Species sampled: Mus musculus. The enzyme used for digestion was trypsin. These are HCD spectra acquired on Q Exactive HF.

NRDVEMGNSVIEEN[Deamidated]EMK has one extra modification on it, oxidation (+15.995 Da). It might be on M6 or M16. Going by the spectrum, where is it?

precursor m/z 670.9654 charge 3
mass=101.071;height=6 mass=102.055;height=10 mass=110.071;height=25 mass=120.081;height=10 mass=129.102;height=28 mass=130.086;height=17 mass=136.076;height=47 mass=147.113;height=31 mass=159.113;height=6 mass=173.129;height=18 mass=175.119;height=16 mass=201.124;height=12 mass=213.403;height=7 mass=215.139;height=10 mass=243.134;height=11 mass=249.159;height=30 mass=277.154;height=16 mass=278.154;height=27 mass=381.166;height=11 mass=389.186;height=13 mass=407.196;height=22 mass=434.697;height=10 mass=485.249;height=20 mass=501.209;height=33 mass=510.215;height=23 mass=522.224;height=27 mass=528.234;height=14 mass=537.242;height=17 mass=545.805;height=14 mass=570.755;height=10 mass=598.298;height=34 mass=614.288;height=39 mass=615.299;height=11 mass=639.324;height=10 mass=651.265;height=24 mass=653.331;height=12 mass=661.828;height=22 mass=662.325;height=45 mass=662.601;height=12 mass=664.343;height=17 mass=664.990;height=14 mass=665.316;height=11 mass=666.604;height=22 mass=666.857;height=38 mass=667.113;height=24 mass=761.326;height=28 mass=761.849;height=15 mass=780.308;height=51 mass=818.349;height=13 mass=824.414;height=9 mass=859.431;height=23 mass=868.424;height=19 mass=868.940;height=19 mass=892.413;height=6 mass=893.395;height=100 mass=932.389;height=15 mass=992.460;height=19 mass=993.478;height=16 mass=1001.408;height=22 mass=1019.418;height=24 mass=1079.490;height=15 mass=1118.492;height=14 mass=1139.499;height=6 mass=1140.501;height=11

So it is M6: NRDVEM[Oxidation]GNSVIEEN[Deamidated]EMK. When tested against b(6) at 761.326, y(6) at 780.308 and y(7) at 893.395, the placement at M6 holds and the placement at M16 does not.

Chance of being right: 99%
Peak assignments: {"immonium E": 102.055, "y(1)-H2O": 129.102, "y(1)-NH3": 130.086, "y(1)": 147.113, "int(IE-CO)": 215.139, "int(IE)": 243.134, "y(2)": 278.154, "b(6) 2+": 381.166, "y(3)-H2O": 389.186, "y(3)": 407.196, "b(4)": 485.249, "b(9)-H2O 2+": 501.209, "b(9) 2+": 510.215, "y(4)": 522.224, "b(5)": 614.288, "y(5)": 651.265, "b(6)": 761.326, "y(6)": 780.308, "b(7)": 818.349, "y(7)": 893.395, "b(8)": 932.389, "y(8)": 992.460, "b(9)-H2O": 1001.408, "b(9)": 1019.418, "y(9)": 1079.490, "b(10)": 1118.492}